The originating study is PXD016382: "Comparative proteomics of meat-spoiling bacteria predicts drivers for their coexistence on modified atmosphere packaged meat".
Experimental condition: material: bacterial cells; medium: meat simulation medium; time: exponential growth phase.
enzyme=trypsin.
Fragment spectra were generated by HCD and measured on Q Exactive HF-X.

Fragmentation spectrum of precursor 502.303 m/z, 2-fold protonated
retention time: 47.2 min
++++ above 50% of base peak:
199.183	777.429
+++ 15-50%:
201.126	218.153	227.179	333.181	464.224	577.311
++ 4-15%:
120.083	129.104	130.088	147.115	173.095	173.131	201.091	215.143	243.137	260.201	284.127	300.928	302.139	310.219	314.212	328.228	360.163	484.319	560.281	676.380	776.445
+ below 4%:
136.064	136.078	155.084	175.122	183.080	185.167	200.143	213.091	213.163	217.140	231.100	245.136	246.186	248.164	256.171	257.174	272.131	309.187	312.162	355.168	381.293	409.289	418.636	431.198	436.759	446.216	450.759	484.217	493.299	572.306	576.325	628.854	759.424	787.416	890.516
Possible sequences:
* LITVIMN[Deamidated]AK (0.99)
Modified residues: deamidation on N7; Molecular formula: C45H82N10O13S; Calculated mass: 1002.5784 Da; Share of listed intensity explained: 75%; Backbone bonds with an ion: 8 of 8; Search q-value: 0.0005; Precursor neutral mass: 1002.591 Da; Order not shown by the fragments: none
Interpreted peaks:
  129.10 y1-H2O
  130.09 y1-NH3
  147.12 y1
  185.17 int. VI-CO
  199.18 a2
  200.14 y2-H2O
  201.13 y2-NH3
  213.16 int. VI
  215.14 int. IT
  217.14 int. IM-CO
  218.15 y2
  227.18 b2
  245.14 int. IM
  310.22 b3-H2O
  314.21 int. ITV
  328.23 b3
  333.18 y3
  360.16 int. IMN[Deamidated]
  409.29 b4-H2O
  436.76 y8-H2O++
  446.22 y4-H2O
  464.22 y4
  493.30 parent-H2O++
  560.28 y5-NH3
  577.31 y5
  676.38 y6
  759.42 y7-H2O
  777.43 y7
  890.52 y8